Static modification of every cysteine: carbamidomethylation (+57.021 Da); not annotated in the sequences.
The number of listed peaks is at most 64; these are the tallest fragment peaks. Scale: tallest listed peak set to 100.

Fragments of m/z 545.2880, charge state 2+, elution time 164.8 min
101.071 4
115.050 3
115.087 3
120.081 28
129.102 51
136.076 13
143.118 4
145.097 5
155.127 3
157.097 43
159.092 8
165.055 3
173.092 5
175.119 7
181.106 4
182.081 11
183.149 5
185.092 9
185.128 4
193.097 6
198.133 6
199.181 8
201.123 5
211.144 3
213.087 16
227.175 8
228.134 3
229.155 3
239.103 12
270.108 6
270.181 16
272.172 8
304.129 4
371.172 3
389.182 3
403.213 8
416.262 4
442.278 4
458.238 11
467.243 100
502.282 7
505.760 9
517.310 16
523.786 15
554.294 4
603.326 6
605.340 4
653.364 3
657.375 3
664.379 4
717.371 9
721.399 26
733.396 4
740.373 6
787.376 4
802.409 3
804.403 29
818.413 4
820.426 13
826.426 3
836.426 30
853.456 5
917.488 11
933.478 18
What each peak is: y8++ at 467.243, a1+ at 129.102, b1+ at 157.097, y7+ at 836.426, immonium F at 120.081, y6+ at 721.399, y8+ at 933.478, internal PD at 213.087, y4+ at 517.310, y8-H2O++ at 458.238, internal PD-CO at 185.092, y1+ at 175.119, internal PDG at 270.108, y5+ at 664.379, immonium Q at 101.071, y7-H2O+ at 818.413, y3+ at 416.262
Proposed peptide: (carb)-LPDGFTQLR (0.99)
PTMs: carbamylation on the N-terminus
Molecular formula: C48H76N14O15
From protein: Protein scribble homolog (SCRIB, Q14160)
Location: 120-128

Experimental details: The sample analysed here came from Homo sapiens. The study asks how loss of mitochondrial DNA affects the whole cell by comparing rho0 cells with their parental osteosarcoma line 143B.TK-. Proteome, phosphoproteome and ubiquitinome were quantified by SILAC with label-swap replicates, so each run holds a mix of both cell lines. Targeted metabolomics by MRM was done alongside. Conditions of this sample: material: cells; strain: 143B.TK- and its rho0 derivative (mixed); method: SILAC labelling, Q Exactive; silac mix: rho0 cells versus parental 143B.TK- cells. Proteolysis: trypsin. Frag. method: HCD.